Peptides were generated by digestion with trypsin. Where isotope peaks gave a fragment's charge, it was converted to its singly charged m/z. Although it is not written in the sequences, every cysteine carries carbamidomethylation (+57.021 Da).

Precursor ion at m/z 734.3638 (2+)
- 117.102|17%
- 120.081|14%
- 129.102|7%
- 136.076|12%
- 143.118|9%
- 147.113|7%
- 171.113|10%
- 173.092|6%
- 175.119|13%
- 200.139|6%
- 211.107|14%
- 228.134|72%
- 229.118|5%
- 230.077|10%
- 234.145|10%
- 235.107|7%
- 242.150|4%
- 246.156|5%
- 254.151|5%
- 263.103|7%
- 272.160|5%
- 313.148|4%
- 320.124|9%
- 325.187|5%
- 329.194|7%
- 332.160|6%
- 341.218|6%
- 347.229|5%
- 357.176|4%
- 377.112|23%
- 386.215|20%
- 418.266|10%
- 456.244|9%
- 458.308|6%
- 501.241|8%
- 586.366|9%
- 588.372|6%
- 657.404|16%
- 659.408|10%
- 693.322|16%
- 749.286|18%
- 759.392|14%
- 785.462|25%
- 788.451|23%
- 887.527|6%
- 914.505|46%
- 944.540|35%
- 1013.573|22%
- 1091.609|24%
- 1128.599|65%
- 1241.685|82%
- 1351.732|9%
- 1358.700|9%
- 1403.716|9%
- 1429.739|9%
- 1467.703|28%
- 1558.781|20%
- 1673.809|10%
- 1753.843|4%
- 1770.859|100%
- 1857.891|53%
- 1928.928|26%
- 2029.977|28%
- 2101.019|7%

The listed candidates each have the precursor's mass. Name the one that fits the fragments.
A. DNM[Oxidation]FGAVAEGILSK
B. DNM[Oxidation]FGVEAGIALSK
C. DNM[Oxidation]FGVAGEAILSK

B (DNM[Oxidation]FGVEAGIALSK). In terms of matched b and y ions, the counts are 8 for A, 12 for B and 9 for C.

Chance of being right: 0.99
Peak annotations: 147.113: y1 | 234.145: y2 | 347.229: y3 | 418.266: y4 | 588.372: y6 | 659.408: y7 | 788.451: y8 | 887.527: y9 | 944.540: y10 | 1091.609: y11 | 230.077: b2 | 377.112: b3 | 129.102: y1-H2O | 386.215: y8-NH3++ | 120.081: imm. F